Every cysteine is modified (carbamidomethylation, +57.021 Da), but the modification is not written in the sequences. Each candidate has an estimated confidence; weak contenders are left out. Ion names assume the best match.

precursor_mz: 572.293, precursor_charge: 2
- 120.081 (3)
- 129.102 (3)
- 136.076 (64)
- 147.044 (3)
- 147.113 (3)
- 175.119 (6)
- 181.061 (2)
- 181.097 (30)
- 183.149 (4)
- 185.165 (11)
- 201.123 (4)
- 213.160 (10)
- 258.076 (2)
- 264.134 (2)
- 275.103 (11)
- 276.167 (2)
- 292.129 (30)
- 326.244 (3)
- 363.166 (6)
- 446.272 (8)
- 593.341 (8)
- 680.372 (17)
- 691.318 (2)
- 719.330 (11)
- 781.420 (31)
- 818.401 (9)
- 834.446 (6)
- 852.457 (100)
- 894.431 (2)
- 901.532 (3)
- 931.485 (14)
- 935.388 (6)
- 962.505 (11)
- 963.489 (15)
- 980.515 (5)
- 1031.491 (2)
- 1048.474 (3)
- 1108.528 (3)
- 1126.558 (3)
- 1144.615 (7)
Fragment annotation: y1 +R 175.119, y2 +T 276.167, y4 +GI 446.272, y5 +F 593.341, y6 +S 680.372, y7 +T 781.420, y8 +A 852.457, y9 +Q 980.515, b2 +YQ 292.129, b3 +A 363.166, y8-H2O 834.446, y9-H2O 962.505, y9-NH3 963.489, b2-NH3 275.103, a2 264.134, imm F 120.081, imm Y 136.076
Sequence: YQATSFGITR
Probability: 0.99
Formula: C51H78N14O16
Monoisotopic mass: 1142.5720 Da
Share of listed intensity explained: 70%
Measured neutral mass: 1142.571 Da

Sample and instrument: The specimen is from Nicotiana benthamiana. Sample details: material: leaf nuclear fractions and isolated Cajal bodies; extract: fluorescence-activated sorted nuclei and particles, crosslink reversed; method: label-free, Orbitrap Exploris 480, top20 HCD; pooled peak list. Cleaved with trypsin. Fragment m/z values are singly charged equivalents where a charge could be assigned, and as recorded otherwise.